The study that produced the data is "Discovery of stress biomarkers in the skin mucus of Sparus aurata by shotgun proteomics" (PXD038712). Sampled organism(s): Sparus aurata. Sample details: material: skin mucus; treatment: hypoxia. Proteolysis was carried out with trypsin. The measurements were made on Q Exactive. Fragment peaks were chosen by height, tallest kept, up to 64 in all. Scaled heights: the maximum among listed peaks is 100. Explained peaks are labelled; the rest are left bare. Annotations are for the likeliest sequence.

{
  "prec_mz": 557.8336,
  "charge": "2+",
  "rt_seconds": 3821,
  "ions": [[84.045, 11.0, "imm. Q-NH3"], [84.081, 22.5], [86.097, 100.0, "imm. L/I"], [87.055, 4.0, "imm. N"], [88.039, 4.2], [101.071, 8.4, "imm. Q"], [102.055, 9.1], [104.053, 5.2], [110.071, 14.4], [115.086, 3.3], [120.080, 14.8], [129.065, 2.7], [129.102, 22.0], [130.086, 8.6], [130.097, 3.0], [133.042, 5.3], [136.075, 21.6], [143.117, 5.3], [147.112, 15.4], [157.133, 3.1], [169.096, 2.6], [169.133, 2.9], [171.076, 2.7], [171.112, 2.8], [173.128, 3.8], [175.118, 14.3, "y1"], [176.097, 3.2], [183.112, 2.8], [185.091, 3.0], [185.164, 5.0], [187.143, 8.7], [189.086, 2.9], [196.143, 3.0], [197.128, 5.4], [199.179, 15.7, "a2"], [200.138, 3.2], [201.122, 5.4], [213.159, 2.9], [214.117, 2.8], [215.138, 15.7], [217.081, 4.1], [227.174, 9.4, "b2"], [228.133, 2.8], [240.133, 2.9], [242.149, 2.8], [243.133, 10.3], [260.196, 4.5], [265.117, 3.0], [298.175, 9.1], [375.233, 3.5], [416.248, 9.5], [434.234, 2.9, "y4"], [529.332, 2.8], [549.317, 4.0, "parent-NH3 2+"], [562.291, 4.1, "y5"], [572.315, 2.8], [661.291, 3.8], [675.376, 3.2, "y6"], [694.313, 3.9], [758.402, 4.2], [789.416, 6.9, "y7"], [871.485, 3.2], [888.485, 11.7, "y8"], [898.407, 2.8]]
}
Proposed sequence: LIVNLQTASR - 99%
Mods: none
Mass error: +1.8 ppm
Intensity explained: 38%
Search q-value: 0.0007
Taxon: Sparus aurata
Measured neutral mass: 1113.653 Da
Residues whose order the peaks leave open: T7-S9
Probable second peptide in the scan: LEINDLPATK [z=2] - 147.11 y1 | 243.13 b2 | 416.25 y4 | 529.33 y5 | 758.40 y7 | 871.49 y8